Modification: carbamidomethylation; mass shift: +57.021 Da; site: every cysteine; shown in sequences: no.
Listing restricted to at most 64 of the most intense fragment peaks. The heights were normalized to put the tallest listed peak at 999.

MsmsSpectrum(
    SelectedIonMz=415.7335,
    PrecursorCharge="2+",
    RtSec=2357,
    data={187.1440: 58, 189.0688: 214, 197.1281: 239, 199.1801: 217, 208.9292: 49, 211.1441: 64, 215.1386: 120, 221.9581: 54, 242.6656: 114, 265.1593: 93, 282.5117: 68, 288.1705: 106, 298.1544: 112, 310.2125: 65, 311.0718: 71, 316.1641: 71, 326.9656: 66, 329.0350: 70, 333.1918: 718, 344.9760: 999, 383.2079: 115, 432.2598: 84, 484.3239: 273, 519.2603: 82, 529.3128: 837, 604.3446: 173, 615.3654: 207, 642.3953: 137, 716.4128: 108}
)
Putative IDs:
  GMIPVWK: high, 99%
Modified residues: none
Formula: C40H63N9O8S
Mass error: +0.5 ppm
Explained intensity: 42%
Cleavages seen: 4 of 6
Source protein: Peptidase S54 rhomboid domain-containing protein (CTHT_0060150, G0SEY6)
Residues: 570-576
Taxon: Chaetomium thermophilum
Neutral mass: 829.452 Da
Interpreted peaks: 529.3128 -> y4; 333.1918 -> y2; 189.0688 -> b2; 642.3953 -> y5; 383.2079 -> internal-PVW; 265.1593 -> y4²⁺; 432.2598 -> y3; 316.1641 -> y2-NH3; 310.2125 -> internal-IPV

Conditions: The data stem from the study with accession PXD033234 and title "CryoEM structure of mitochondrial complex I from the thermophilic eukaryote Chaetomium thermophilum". Sample origin: Thermochaetoides thermophila. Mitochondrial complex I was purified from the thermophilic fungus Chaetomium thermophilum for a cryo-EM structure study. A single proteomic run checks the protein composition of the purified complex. Sample conditions: material: purified mitochondrial complex I. The protease here was trypsin. Precursors were fragmented using HCD; instrument: Orbitrap Fusion Lumos.